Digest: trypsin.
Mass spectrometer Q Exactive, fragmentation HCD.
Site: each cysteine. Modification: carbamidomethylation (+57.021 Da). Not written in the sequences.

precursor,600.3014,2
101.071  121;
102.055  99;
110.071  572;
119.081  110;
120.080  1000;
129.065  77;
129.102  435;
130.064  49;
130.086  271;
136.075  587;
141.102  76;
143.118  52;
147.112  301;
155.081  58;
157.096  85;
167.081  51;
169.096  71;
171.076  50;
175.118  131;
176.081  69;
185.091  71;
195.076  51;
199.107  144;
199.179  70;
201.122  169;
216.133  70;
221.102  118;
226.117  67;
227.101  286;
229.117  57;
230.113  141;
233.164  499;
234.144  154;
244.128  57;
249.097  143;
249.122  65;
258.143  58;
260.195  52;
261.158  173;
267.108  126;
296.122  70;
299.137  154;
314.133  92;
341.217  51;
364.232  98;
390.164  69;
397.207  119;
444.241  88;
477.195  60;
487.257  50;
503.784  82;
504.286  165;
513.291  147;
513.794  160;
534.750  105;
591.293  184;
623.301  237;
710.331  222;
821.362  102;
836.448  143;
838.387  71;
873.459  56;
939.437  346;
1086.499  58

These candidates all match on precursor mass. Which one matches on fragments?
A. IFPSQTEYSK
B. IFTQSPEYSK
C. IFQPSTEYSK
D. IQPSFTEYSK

Option B. Looking at matched b and y ions, we get 6 for A, 9 for B, 6 for C and 4 for D.

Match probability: 99%
Fragment assignments: imm(Q) at 101.071, imm(E) at 102.055, imm(F) at 120.080, y1-18 at 129.102, y1-17 at 130.086, imm(Y) at 136.075, y1 at 147.112, internal-SP-28 at 157.096, internal-SP-18 at 167.081, internal-SP at 185.091, internal-PE-28 at 199.107, y2-18 at 216.133, internal-PE at 227.101, internal-TQ at 230.113, a2 at 233.164, y2 at 234.144, internal-FT at 249.122, b2 at 261.158, internal-SPE-18 at 296.122, internal-SPE at 314.133, internal-PEY at 390.164, y3 at 397.207, internal-SPEY at 477.195, y9-18^2 at 534.750, precursor-18^2 at 591.293, y5 at 623.301, y6 at 710.331, y7-17 at 821.362, y7 at 838.387, y8 at 939.437, y9 at 1086.499